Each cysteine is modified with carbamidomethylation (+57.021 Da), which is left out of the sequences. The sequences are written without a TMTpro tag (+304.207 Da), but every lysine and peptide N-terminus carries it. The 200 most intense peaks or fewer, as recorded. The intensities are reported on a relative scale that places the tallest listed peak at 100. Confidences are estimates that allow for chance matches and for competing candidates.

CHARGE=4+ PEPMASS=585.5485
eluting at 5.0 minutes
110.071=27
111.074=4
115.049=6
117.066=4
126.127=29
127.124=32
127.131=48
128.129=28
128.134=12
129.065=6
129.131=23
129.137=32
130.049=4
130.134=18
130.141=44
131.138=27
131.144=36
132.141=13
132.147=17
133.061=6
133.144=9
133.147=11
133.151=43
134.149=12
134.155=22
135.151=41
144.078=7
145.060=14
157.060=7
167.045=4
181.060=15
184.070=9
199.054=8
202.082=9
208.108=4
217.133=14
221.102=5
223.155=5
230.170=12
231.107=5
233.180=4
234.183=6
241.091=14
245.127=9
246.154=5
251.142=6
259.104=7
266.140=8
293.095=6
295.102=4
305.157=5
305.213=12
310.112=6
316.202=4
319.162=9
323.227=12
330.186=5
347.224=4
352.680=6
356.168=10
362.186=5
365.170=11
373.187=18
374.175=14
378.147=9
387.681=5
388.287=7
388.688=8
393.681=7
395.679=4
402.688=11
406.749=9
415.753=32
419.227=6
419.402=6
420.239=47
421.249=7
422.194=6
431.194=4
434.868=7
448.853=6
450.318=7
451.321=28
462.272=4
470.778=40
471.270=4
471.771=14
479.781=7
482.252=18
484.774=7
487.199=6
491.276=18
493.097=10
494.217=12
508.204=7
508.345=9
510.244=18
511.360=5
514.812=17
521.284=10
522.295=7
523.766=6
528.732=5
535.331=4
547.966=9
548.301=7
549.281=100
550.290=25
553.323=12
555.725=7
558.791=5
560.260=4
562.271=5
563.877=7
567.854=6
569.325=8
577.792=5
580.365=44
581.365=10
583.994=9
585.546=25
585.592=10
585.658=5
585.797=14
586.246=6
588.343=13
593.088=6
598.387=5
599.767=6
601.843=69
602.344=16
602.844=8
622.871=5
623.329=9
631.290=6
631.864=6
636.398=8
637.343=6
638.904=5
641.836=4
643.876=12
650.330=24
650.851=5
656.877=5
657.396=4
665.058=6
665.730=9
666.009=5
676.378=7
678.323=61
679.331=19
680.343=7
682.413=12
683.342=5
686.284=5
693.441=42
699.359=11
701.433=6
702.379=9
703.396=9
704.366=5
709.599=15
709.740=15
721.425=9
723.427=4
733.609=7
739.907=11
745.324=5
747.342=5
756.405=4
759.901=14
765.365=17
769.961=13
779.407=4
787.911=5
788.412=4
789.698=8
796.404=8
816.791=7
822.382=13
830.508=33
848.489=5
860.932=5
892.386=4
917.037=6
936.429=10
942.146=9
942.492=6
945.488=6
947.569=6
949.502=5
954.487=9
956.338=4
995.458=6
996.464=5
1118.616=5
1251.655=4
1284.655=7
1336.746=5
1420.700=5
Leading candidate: DEESGGGSNPFQHLEK
Probability correct: 99%
Other candidates: none
Share of listed intensity explained: 59%; From protein: Coatomer subunit gamma-1 (COPG1, Q9Y678); Protein's organism: Homo sapiens; Neutral mass: 2338.165 Da; Order not shown by the fragments: S8-N9
Fragment annotation: imm. H 110.07; imm. H M+1 111.07; GG internal 115.05; SG-CO internal 117.07; tag reporter 126.13; tag reporter 127.12; tag reporter 127.13; tag reporter 128.13; tag reporter 128.13; tag reporter 129.13; tag reporter 129.14; tag reporter 130.13; tag reporter 130.14; tag reporter 131.14; tag reporter 131.14; tag reporter 132.14; tag reporter 132.15; tag reporter 133.14; tag reporter 133.15; tag reporter 133.15; tag reporter 134.15; tag reporter 134.16; tag reporter 135.15; SG internal 145.06; SN-H2O internal 184.07; SN internal 202.08; PF-CO internal 217.13; GSN-H2O internal 241.09; PF internal 245.13; GSN internal 259.10; tag ion 305.21; y3++ 347.22; PFQ internal 373.19; y4-H2O++ 406.75; y4++ 415.75; b1 420.24; y1 451.32; y5-H2O++ 470.78; y5-NH3++ 471.27; y5++ 479.78; PFQH internal 510.24; a2 521.28; b2 549.28; y6++ 553.32; y2 580.37; y2 M+1 581.37; precursor++++ 585.55; precursor++++ M+1 585.80; y7++ 601.84; y7++ M+1 602.34; y7++ M+2 602.84; PFQHL internal 623.33; a3 650.33; b3 678.32; b3 M+1 679.33; y3 693.44; y9++ 702.38; b4-H2O 747.34; b4 765.37; y12-NH3++ 779.41; y12++ 787.91; y12++ M+1 788.41; b5 822.38; y4 830.51; b7 936.43

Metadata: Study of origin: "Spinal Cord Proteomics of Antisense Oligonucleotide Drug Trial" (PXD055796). Organism: Homo sapiens. The peptides result from digestion with trypsin. MS2 spectra: HCD, acquired on Orbitrap Astral.